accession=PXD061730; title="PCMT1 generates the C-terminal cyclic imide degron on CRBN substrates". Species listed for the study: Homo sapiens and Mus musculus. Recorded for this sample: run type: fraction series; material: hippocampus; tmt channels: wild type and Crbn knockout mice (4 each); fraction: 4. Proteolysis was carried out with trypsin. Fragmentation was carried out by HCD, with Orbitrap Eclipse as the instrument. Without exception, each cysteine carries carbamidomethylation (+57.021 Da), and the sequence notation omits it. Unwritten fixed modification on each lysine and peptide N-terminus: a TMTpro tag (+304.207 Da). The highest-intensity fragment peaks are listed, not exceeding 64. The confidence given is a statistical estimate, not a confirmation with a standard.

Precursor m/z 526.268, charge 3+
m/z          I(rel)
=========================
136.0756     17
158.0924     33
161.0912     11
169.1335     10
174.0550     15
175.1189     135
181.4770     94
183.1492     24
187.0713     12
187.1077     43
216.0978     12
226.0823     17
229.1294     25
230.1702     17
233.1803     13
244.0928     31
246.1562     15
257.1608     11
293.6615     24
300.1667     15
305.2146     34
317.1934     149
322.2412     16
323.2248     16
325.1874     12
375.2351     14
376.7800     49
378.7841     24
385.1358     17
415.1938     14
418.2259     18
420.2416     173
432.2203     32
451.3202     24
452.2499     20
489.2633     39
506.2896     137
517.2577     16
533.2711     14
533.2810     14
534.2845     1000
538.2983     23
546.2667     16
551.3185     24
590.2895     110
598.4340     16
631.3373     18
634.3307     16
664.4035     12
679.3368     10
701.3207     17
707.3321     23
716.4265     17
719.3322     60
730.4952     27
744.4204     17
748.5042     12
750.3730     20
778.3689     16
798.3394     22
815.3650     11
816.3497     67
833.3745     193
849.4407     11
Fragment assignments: 175.1189 -> y1 | 246.1562 -> y2 | 317.1934 -> y3 | 432.2203 -> y4 | 533.2711 -> y5 | 590.2895 -> y6 | 719.3322 -> y7 | 833.3745 -> y8 | 420.2416 -> b1 | 534.2845 -> b2 | 631.3373 -> b3 | 744.4204 -> b4 | 158.0924 -> y1-NH3 | 229.1294 -> y2-NH3 | 300.1667 -> y3-NH3 | 415.1938 -> y4-NH3 | 701.3207 -> y7-H2O | 815.3650 -> y8-H2O | 816.3497 -> y8-NH3 | 517.2577 -> b2-NH3 | 506.2896 -> a2 | 716.4265 -> a4 | 187.0713 -> int(EG) | 216.0978 -> int(NE-CO) | 226.0823 -> int(NE-H2O) | 244.0928 -> int(NE) | 325.1874 -> int(NPL) | 305.2146 -> whole tag
Top candidate: DNPLNEGTDAAR
Match probability: 0.99
Elemental formula: C58[13C]7H106N18[15N]2O25 | Theoretical neutral mass: 1575.7814 Da | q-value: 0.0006